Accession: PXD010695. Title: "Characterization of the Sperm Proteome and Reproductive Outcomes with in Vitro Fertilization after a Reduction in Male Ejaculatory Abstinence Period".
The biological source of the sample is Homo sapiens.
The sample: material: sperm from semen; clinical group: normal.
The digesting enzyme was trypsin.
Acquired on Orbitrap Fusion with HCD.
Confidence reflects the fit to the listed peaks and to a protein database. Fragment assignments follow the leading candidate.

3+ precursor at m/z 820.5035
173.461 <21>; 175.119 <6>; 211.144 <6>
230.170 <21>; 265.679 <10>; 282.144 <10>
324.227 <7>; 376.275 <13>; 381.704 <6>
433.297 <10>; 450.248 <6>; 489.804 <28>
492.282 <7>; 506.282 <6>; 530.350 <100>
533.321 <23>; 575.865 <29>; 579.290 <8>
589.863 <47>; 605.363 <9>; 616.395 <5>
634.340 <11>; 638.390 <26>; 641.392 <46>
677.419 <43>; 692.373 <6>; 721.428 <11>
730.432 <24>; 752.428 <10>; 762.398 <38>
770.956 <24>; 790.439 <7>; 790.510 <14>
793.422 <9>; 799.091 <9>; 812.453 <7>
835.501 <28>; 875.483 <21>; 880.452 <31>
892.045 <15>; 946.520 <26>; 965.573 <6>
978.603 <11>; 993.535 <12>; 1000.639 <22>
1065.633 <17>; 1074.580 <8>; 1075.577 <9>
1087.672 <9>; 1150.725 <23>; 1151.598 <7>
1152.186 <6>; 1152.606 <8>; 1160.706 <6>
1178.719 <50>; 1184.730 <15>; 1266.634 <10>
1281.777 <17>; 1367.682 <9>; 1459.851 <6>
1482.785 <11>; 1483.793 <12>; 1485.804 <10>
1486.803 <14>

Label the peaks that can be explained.
376.275 [y1 +K[+229.1629]] | 433.297 [y2 +G] | 530.350 [y3 +P] | 265.679 [y3++] | 677.419 [y4 +F] | 1000.639 [y7 +PLL] | 1087.672 [y8 +S] | 1184.730 [y9 +P] | 1281.777 [y10 +P] | 641.392 [y10++] | 978.603 [b4] | 489.804 [b4++] | 1065.633 [b5 +S] | 533.321 [b5++] | 1178.719 [b6 +L] | 589.863 [b6++] | 638.390 [b7++ +P] | 1459.851 [b9 +PS] | 730.432 [b9++] | 835.501 [b11++ +PL] | 892.045 [b12++ +L] | 965.573 [b13++ +F] | 1160.706 [b6-H2O] | 721.428 [b9-H2O++] | 1150.725 [a6] | 211.144 [internal-LP] | 282.144 [internal-PPS] | 324.227 [internal-PLL] | 492.282 [internal-PPSPL] | 605.363 [internal-PPSPLL] | 230.170 [cleaved tag]

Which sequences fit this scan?
[+229.1629]-LYK[+229.1629]DSLPPSPLLFPGK[+229.1629]
Est. probability: 0.99
Other possibilities: nothing close

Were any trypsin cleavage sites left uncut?
1, after K3.

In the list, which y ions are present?
y1, y2, y3, y4, y7, y8, y9 and y10.